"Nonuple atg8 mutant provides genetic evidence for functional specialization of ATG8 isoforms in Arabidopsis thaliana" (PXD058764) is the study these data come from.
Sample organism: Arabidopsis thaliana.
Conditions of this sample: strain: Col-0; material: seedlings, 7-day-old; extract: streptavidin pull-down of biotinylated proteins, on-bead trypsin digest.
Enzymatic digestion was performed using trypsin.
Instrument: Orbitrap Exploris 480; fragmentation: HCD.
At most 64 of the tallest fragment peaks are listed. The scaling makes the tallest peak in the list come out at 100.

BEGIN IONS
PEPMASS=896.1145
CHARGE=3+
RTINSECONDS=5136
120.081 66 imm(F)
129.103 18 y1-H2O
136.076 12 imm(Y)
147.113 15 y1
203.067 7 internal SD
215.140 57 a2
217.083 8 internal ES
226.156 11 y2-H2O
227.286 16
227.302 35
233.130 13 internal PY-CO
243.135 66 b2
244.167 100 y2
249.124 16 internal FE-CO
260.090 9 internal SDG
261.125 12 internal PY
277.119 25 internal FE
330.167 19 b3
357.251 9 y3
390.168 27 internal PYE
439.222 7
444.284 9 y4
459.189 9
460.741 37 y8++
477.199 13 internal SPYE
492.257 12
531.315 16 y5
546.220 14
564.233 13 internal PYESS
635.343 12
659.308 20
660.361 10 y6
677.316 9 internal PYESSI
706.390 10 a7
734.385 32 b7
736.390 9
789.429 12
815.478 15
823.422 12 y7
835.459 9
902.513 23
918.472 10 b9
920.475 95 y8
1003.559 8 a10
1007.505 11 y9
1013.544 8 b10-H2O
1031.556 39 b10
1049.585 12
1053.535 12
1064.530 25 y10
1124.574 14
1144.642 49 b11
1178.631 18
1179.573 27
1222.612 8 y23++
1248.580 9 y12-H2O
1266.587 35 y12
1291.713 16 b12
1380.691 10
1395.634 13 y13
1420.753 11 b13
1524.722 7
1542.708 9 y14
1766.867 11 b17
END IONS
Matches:
1) IESPVAHPSLIFESDGSPYESSIPK [0.99]
Modified residues: none
Precursor mass error: +1.6 ppm
Backbone bonds with an ion: 18 of 24